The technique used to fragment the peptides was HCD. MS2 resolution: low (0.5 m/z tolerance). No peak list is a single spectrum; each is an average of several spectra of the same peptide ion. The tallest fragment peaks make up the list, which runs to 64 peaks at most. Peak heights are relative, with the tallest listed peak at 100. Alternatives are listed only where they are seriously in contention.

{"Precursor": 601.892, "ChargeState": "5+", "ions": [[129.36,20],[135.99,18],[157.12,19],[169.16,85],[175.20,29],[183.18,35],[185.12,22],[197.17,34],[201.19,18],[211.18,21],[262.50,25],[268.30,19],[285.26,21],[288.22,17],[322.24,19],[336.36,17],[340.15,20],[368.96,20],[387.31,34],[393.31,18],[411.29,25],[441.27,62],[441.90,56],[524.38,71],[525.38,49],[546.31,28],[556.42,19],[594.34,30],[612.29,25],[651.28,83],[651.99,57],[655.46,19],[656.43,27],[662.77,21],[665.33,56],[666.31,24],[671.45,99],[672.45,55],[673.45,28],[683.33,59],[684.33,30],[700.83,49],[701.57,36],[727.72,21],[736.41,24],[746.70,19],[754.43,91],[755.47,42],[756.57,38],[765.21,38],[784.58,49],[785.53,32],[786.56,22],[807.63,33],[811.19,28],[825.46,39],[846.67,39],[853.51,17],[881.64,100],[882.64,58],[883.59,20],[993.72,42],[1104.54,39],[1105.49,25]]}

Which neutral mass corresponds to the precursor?
3004.424 Da, found by subtracting 1.00728 from the m/z and multiplying the difference by 5.

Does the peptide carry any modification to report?
Nope.

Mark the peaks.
[(175.20, "y1"), (288.22, "y2"), (387.31, "y3"), (524.38, "y4"), (671.45, "y5"), (336.36, "y5++"), (784.58, "y6"), (881.64, "y7"), (807.63, "y13++"), (662.77, "y17+++"), (340.15, "b3"), (411.29, "b4"), (612.29, "b7"), (683.33, "b8"), (754.43, "b9"), (825.46, "b10"), (157.12, "y1-H2O"), (185.12, "b2-H2O"), (322.24, "b3-H2O"), (594.34, "b7-H2O"), (736.41, "b9-H2O"), (665.33, "b8-H2O or y11++"), (672.45, "y5 M+1"), (684.33, "b8 M+1"), (755.47, "b9 M+1"), (785.53, "y6 M+1"), (882.64, "y7 M+1")]

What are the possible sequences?
  SDHAGGSAAAPVATQAHFDSMDPLFHVLR (almost certain)

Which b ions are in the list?
b3, b4, b7, b8, b9 and b10.

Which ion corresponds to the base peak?
The ion y7 accounts for m/z 881.64: the last 7 residues (PLFHVLR), charge 1+.